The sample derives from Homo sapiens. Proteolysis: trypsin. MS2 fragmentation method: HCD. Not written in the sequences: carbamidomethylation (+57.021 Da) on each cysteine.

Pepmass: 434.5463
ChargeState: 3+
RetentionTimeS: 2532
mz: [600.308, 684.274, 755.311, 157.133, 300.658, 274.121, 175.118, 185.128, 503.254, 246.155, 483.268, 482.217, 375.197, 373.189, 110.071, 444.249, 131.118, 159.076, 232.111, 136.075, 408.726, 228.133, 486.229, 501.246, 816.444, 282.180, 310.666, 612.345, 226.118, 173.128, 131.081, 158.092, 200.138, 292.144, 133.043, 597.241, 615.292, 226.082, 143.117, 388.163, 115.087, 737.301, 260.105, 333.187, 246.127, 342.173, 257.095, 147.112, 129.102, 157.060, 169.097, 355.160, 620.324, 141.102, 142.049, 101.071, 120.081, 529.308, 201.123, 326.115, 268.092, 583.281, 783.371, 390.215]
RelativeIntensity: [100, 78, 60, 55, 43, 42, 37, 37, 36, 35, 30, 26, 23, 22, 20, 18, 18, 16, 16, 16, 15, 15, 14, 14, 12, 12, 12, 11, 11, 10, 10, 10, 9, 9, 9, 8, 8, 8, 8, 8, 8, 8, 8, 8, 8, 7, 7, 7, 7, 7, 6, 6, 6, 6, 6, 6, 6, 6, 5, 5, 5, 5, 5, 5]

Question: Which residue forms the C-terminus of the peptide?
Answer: R, arginine.

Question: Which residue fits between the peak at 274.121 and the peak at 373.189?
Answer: Observed 99.068, residue mass 99.068, matched to valine (V).

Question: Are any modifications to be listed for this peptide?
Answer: The answer is no.

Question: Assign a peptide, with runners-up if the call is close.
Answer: LCVQNSPQEAR
Certainty: very strong

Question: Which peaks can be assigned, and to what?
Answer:
- 101.071: imm Q
- 133.043: imm C(cam)
- 158.092: y1-NH3
- 175.118: y1
- 246.127: a2
- 246.155: y2
- 274.121: b2
- 292.144: y5-NH3^2
- 300.658: y5^2
- 342.173: int(VQN)
- 355.160: int(PQE)
- 373.189: b3
- 375.197: y3
- 388.163: int(CVQ)
- 486.229: y4-NH3
- 501.246: b4
- 503.254: y4
- 583.281: y5-NH3
- 600.308: y5
- 615.292: b5
- 783.371: y7-H2O

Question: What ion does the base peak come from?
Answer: mz=600.308; ion=y5; description=the last 5 residues (PQEAR), charge 1+

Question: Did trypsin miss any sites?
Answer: Zero.

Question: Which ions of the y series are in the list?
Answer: y1, y2, y3, y4 and y5.